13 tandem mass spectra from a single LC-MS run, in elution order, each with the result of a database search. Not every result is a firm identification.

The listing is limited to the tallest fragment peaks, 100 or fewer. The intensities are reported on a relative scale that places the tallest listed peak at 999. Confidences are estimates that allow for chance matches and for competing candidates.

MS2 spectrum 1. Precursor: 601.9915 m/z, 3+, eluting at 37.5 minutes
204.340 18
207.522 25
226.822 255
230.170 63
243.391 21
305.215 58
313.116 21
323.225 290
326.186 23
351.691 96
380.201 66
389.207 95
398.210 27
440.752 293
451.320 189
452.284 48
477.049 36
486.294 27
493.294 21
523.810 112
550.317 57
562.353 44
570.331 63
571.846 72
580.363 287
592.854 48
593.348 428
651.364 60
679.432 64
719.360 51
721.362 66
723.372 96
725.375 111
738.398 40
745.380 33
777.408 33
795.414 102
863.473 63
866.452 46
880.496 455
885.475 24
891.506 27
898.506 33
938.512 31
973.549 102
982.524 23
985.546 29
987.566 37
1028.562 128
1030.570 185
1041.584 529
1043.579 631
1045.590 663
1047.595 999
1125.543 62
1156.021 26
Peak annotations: y1 +K(+304.21) (451.320) | y2 +E (580.363) | y3 +V (679.432) | y6 +GSD (938.512) | b2 +(+304.21)-ST (493.294) | b3 +G (550.317) | b4 +T (651.364) | b5 +S (738.398) | b6 +G (795.414) | b7 +A (866.452) | b10 +GSD (1125.543) | y2-H2O (562.353) | y5-H2O (863.473) | b6-H2O (777.408) | whole tag (305.215)
Proposed peptides:
* (+304.21)-STGTSGAGSDVEK(+304.21)	probable
Stretches of unproven order: S1-T2, G8-D10

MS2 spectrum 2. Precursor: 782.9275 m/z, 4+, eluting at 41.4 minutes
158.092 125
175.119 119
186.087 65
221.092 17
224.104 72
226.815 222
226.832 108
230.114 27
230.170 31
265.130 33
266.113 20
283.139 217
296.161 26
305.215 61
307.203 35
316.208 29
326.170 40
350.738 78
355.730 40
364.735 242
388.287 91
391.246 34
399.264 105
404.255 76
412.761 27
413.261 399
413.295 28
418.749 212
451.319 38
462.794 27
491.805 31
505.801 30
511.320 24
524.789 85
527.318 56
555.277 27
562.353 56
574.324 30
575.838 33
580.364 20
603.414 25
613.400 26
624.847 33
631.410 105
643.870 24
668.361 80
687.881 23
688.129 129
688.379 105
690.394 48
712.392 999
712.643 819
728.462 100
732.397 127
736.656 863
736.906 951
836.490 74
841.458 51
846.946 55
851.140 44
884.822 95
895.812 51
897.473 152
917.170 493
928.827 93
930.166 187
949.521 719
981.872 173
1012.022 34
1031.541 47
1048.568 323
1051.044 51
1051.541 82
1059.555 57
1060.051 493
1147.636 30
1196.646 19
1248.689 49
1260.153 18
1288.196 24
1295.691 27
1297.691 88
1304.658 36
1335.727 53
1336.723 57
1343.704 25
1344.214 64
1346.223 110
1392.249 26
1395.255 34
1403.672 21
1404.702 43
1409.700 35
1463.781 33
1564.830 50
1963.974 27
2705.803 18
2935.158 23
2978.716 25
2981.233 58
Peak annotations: y1 +R (175.119) | y4 +K(+304.21)ND (836.490) | y4++ (418.749) | y6 +PD (1048.568) | y6++ (524.789) | y7 +V (1147.636) | y7++ (574.324) | y8 +T (1248.689) | y8++ (624.847) | y9 +S (1335.727) | y9++ (668.361) | y10 +Q (1463.781) | y10++ (732.397) | y11 +T (1564.830) | y12++ +Q (846.946) | y16++ (1060.051) | y17+++ +K(+304.21) (851.140) | y18+++ +T (884.822) | y19+++ +P (917.170) | y20+++ +P (949.521) | y20++++ (712.392) | y21+++ +P (981.872) | y21++++ (736.656) | b2 +NA (186.087) | b3 +P (283.139) | b7++ (505.801) | y6-NH3 (1031.541) | y16-H2O++ (1051.044) | y16-NH3++ (1051.541) | b3-H2O (265.130) | b3-NH3 (266.113) | a2 (158.092) | int(PPT) (296.161) | int(PVE) (326.170) | int(PVETQ) (555.277) | int(PTK(+304.21)-H2O) (613.400) | int(PTK(+304.21)) (631.410) | int(PPTK(+304.21)) (728.462) | whole tag (305.215) | y20++++ 13C (712.643) | y21++++ 13C (736.906) | y9 13C (1336.723)
Proposed peptides:
* NAPPPTK(+304.21)PVETQTQSTVPDK(+304.21)NDR	secure
Stretches of unproven order: N1-A2, P8-T11, P18-D19, K20-D22

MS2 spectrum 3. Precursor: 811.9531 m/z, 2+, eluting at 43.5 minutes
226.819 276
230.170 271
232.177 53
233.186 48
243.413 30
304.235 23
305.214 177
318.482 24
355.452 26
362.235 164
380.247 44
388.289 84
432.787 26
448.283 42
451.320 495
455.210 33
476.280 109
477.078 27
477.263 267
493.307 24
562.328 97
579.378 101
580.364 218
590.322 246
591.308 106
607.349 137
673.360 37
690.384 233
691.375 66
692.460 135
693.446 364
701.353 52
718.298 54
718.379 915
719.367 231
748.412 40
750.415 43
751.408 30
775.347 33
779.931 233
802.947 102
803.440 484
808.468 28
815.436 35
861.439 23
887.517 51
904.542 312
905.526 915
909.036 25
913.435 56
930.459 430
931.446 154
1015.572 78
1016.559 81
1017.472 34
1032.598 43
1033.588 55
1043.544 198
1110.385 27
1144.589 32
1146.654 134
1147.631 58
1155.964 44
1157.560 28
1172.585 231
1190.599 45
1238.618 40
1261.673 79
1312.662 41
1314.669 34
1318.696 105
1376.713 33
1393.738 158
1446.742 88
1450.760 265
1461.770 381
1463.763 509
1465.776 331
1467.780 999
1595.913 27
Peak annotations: y1 +K(+304.21) (451.320) | y2 +Q(+0.98) (580.364) | y3 +I (693.446) | y4 +D (808.468) | y5 +P (905.526) | y6 +Q (1033.588) | y7 +N (1147.631) | y8 +N (1261.673) | b1 +(+304.21)-G (362.235) | b2 +N (476.280) | b3 +N (590.322) | b4 +Q (718.379) | b5 +P (815.436) | b6 +D (930.459) | b7 +I (1043.544) | b8 +Q(+0.98) (1172.585) | y5-H2O (887.517) | y6-H2O (1015.572) | y6-NH3 (1016.559) | b4-NH3 (701.353) | b6-NH3 (913.435) | a2 (448.283) | a3 (562.328) | a4 (690.384) | a8 (1144.589) | p-H2O++ (802.947) | p-NH3++ (803.440) | int(PDIQ(+0.98)) (455.210) | whole tag (305.214)
Proposed peptides:
* (+304.21)-GNNQPDIQ(+0.98)K(+304.21)	secure
Stretches of unproven order: none

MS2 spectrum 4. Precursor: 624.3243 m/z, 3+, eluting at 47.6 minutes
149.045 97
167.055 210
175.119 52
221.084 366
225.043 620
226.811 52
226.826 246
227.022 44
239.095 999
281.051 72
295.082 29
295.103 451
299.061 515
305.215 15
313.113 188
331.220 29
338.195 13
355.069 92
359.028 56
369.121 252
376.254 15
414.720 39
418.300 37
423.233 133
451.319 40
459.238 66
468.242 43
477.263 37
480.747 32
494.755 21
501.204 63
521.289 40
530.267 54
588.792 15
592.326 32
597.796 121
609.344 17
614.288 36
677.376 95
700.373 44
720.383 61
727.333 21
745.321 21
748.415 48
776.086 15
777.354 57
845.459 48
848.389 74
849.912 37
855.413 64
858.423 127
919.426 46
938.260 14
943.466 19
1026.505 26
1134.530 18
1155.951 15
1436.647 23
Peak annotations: y1 +R (175.119) | y2 +R (331.220) | y7 (845.459) | y7++ (423.233) | y8++ +N(+0.98) (480.747) | y10++ +AY (597.796) | y13++ +GSD (727.333) | b1 +(+304.21)-I (418.300) | b4 +GSD (677.376) | b5 +A (748.415) | b7 +YN(+0.98) (1026.505) | y4-NH3 (530.267) | y6-NH3 (700.373) | y7-NH3++ (414.720) | y8-NH3 (943.466) | y10-H2O++ (588.792) | y13-NH3 (1436.647) | whole tag (305.215)
Proposed peptides:
* (+304.21)-IGSDAYN(+0.98)QGLSERR	probable
Stretches of unproven order: G2-D4, Q8-E12

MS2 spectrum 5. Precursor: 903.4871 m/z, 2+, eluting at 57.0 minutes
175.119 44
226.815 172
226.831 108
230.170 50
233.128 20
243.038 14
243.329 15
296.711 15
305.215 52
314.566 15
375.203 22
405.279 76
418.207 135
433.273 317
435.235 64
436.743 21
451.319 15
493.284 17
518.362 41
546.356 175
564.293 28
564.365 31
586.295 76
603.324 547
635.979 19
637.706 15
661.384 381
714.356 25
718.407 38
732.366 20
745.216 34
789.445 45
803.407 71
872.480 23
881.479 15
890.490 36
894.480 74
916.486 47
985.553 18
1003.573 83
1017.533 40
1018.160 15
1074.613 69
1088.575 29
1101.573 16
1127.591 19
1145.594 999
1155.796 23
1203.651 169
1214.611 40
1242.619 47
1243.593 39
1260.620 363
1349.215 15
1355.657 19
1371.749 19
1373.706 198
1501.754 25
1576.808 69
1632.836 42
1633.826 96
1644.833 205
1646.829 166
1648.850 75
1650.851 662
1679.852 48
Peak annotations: y1 +R (175.119) | y3 +PY (435.235) | y5 +PA (603.324) | y6 +E (732.366) | y7 +A (803.407) | y8 +I (916.486) | y9 +T (1017.533) | y10 +A (1088.575) | y11 +G (1145.594) | y12 +N(+0.98) (1260.620) | y13 +L (1373.706) | b1 +(+304.21)-Q (433.273) | b2 +L (546.356) | b3 +N(+0.98) (661.384) | b4 +G (718.407) | b5 +A (789.445) | b6 +T (890.490) | b7 +I (1003.573) | b8 +A (1074.613) | b9 +E (1203.651) | b11 +PA (1371.749) | y3-NH3 (418.207) | y5-NH3 (586.295) | y6-H2O (714.356) | y11-H2O (1127.591) | y11-H2O++ (564.293) | y12-H2O (1242.619) | y12-NH3 (1243.593) | b6-H2O (872.480) | a1 (405.279) | a2 (518.362) | p-H2O++ (894.480) | whole tag (305.215)
Proposed peptides:
* (+304.21)-QLN(+0.98)GATIAEPAPYR	secure
Stretches of unproven order: P10-A11, P12-Y13

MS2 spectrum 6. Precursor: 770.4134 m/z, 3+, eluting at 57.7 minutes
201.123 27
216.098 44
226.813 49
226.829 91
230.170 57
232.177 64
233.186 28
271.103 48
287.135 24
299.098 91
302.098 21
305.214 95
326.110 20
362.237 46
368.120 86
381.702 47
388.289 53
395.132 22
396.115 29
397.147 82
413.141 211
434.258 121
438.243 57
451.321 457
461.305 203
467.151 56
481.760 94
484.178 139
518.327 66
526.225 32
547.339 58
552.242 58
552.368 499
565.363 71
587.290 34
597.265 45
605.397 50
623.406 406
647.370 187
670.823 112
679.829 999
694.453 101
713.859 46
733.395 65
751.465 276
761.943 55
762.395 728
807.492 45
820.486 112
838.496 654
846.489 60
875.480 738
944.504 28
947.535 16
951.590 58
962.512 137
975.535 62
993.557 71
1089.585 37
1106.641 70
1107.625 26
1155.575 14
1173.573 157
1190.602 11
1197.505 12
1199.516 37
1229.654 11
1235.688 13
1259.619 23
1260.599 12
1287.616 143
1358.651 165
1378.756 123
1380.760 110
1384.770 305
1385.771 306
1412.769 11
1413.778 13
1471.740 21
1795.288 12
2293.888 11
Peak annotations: y1 +K(+304.21) (451.321) | y2 +T (552.368) | y3 +A (623.406) | y5 +GA (751.465) | y6 +S (838.496) | b1 +(+304.21)-G (362.237) | b2 +V (461.305) | b3 +G (518.327) | b4 +E (647.370) | b5 +D (762.395) | b6 +I (875.480) | b7 +S (962.512) | b10 +D(-18.01)GG (1173.573) | b11 +N (1287.616) | b12 +A (1358.651) | b13 +I (1471.740) | y3-H2O (605.397) | y6-H2O (820.486) | b7-H2O (944.504) | a11 (1259.619) | int(IS) (201.123) | int(SGA) (216.098) | int(SGAA) (287.135) | int(SD(-18.01)GG) (299.098) | int(GED) (302.098) | int(D(-18.01)GGN) (326.110) | whole tag (305.214)
Proposed peptides:
* (+304.21)-GVGEDISD(-18.01)GGNAISGAATK(+304.21)	probable
Stretches of unproven order: D8-G10, G15-A16

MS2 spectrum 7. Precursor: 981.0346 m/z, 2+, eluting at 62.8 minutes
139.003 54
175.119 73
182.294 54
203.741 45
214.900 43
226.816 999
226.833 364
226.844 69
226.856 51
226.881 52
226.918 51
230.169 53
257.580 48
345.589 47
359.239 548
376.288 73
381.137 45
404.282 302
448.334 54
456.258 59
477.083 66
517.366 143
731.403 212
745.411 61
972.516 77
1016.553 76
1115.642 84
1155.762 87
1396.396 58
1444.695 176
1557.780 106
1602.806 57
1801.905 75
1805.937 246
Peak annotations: y1 +R (175.119) | y3 +AI (359.239) | y7 (731.403) | y14 (1444.695) | y15 +I (1557.780) | b1 +(+304.21)-V (404.282) | b2 +I (517.366) | b7 (1016.553) | b8 +V (1115.642) | b13 (1602.806) | y4-H2O (456.258) | a1 (376.288) | p-NH3++ (972.516)
Proposed peptides:
* (+304.21)-VIGQNEAVDAVSN(+0.98)AIR	probable
Stretches of unproven order: G3-A7, A10-N13, A14-I15

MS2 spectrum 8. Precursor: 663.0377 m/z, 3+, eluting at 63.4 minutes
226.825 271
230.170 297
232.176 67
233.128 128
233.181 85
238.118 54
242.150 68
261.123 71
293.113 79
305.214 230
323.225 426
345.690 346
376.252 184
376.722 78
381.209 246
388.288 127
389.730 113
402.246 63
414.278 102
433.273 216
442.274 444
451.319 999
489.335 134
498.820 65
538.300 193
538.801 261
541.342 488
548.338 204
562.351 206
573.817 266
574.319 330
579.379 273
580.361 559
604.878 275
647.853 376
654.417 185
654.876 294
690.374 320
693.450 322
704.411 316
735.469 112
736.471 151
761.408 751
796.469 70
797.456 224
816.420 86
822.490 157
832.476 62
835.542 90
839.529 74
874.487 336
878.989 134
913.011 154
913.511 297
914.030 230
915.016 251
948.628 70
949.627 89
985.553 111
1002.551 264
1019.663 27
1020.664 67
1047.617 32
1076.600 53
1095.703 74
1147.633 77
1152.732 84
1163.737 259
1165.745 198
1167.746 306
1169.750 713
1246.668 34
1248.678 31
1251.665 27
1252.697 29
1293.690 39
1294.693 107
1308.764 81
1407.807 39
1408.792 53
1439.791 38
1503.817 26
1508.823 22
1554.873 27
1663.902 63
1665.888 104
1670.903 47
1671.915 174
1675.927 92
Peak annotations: y1 +K(+304.21) (451.319) | y2 +E (580.361) | y3 +L (693.450) | y4 +E (822.490) | y5 +Y (985.553) | b1 +(+304.21)-Q (433.273) | b3 +QQ(+0.98) (690.374) | b4 +A (761.408) | b5 +L (874.487) | b6 +Q (1002.551) | y2-H2O (562.351) | whole tag (305.214)
Proposed peptides:
* (+304.21)-QQQ(+0.98)ALQYELEK(+304.21)	uncertain
* (+304.21)-QQ(+0.98)QALQYELEK(+304.21)	uncertain
Positional isomers that this scan does not fully resolve.

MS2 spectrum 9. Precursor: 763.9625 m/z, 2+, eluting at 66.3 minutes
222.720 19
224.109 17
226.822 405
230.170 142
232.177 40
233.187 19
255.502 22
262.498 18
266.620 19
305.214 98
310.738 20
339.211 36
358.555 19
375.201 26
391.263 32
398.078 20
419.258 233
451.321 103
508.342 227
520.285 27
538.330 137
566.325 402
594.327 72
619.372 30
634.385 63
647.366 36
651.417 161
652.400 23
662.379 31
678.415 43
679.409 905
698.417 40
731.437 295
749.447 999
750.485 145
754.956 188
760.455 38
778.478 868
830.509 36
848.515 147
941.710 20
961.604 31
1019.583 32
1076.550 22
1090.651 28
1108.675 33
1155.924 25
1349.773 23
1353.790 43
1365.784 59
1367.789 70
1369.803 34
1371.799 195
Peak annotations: y1 +K(+304.21) (451.321) | y2 +G (508.342) | y4 +P(+15.99)Q (749.447) | y5 +V (848.515) | y6 +L (961.604) | y7 +F (1108.675) | b1 +(+304.21)-N (419.258) | b2 +F (566.325) | b3 +L (679.409) | b4 +V (778.478) | b6 +P(+15.99)Q (1019.583) | y3-NH3 (619.372) | y4-H2O (731.437) | b3-NH3 (662.379) | a1 (391.263) | a2 (538.330) | a3 (651.417) | a4 (750.485) | p-H2O++ (754.956) | whole tag (305.214)
Proposed peptides:
* (+304.21)-NFLVP(+15.99)QGK(+304.21)	favoured

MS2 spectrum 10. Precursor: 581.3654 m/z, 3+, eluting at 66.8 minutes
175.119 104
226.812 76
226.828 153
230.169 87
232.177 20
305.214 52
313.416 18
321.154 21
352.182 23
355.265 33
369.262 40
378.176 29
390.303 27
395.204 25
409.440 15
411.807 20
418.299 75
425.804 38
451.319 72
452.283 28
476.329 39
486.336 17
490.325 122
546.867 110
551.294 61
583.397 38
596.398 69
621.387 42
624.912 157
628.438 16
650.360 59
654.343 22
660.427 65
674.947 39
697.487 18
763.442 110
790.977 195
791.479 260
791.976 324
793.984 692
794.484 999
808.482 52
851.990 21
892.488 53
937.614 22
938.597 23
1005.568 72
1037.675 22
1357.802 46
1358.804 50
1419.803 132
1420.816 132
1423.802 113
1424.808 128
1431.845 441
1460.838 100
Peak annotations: y1 +R (175.119) | y3 +GY (395.204) | y5 +GV (551.294) | y6 +V (650.360) | y7 +L (763.442) | y8 +Q(+0.98) (892.488) | y9 +L (1005.568) | b1++ +(+304.21)-K(+304.21) (369.262) | b2++ +L (425.804) | b3++ +Q(+0.98) (490.325) | b4++ +L (546.867) | b5++ +V (596.398) | b6++ +G (624.912) | y2-NH3 (321.154) | y3-NH3 (378.176) | whole tag (305.214)
Proposed peptides:
* (+304.21)-K(+304.21)LQ(+0.98)LVGVGYR	secure
Stretches of unproven order: G8-Y9

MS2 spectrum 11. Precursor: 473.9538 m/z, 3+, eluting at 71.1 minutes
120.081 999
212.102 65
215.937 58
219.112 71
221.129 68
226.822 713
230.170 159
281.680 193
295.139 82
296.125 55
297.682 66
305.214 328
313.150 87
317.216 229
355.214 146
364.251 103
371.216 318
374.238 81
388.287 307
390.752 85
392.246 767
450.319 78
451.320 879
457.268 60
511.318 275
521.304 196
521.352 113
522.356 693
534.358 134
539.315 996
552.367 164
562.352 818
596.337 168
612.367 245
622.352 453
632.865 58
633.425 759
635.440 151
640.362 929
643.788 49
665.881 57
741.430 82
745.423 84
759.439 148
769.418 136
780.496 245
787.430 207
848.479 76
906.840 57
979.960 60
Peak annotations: y1 +K(+304.21) (451.320) | y2 +T(-18.01) (534.358) | y3 +V (633.425) | y3++ (317.216) | y4 +F (780.496) | y4++ (390.752) | b1 +(+304.21)-S (392.246) | b2 +F (539.315) | b3 +T (640.362) | b4 +F (787.430) | b2-H2O (521.304) | b3-H2O (622.352) | b4-H2O (769.418) | a1 (364.251) | a2 (511.318) | a3 (612.367) | a4 (759.439) | immonium F (120.081) | whole tag (305.214)
Proposed peptides:
* (+304.21)-SFTFVT(-18.01)K(+304.21)	favoured

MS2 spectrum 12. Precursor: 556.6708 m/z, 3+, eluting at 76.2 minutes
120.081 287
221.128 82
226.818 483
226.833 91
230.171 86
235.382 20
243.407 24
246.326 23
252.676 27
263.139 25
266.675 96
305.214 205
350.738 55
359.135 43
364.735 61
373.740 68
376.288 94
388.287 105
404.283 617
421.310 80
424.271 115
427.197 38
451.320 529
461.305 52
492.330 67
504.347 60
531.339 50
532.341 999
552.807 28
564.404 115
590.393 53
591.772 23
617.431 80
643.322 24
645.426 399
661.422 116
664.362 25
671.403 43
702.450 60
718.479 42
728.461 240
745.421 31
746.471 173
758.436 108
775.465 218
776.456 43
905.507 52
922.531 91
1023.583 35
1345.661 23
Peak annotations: y1 +K(+304.21) (451.320) | y2 +L (564.404) | y3 +N(-17.03) (661.422) | y4 +N (775.465) | y5 +F (922.531) | y6 +T (1023.583) | b1 +(+304.21)-V (404.283) | b2 +Q (532.341) | b3 +L (645.426) | b4 +T (746.471) | y4-NH3 (758.436) | y5-NH3 (905.507) | b4-H2O (728.461) | a1 (376.288) | a2 (504.347) | a3 (617.431) | a4 (718.479) | int(FNN(-17.03)) (359.135) | immonium F (120.081) | whole tag (305.214)
Proposed peptides:
* (+304.21)-VQLTFNN(-17.03)LK(+304.21)	uncertain
* (+304.21)-VQLTFN(-17.03)NLK(+304.21)	outside chance
Positional isomers that this scan does not fully resolve.

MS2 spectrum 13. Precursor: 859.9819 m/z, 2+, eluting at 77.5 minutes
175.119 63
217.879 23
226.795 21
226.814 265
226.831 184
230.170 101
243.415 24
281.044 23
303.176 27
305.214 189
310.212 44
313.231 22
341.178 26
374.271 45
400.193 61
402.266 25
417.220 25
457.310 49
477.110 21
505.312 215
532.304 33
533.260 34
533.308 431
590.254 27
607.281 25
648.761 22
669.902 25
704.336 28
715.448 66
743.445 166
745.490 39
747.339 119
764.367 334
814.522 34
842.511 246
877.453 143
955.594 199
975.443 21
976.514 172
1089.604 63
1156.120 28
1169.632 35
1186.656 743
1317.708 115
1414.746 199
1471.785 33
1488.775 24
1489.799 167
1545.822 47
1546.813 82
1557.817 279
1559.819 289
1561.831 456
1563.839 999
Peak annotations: y1 +R (175.119) | y3 +GA (303.176) | y4 +N (417.220) | y7 +PSY (764.367) | y8 +I (877.453) | y9 +V (976.514) | y10 +I (1089.604) | y11 +P (1186.656) | b1 +(+304.21)-P (402.266) | b2 +M (533.308) | b4 +PI (743.445) | b5 +V (842.511) | b6 +I (955.594) | y4-NH3 (400.193) | y7-NH3 (747.339) | y11-NH3 (1169.632) | a1 (374.271) | a2 (505.312) | a4 (715.448) | a5 (814.522) | int(PIV) (310.212) | int(PSYNGA) (590.254) | whole tag (305.214)
Proposed peptides:
* (+304.21)-PMPIVIPSYNGAR	secure
Stretches of unproven order: P7-Y9, G11-A12

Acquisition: Proteins were subjected to digestion with trypsin. Instrument = Orbitrap Fusion Lumos.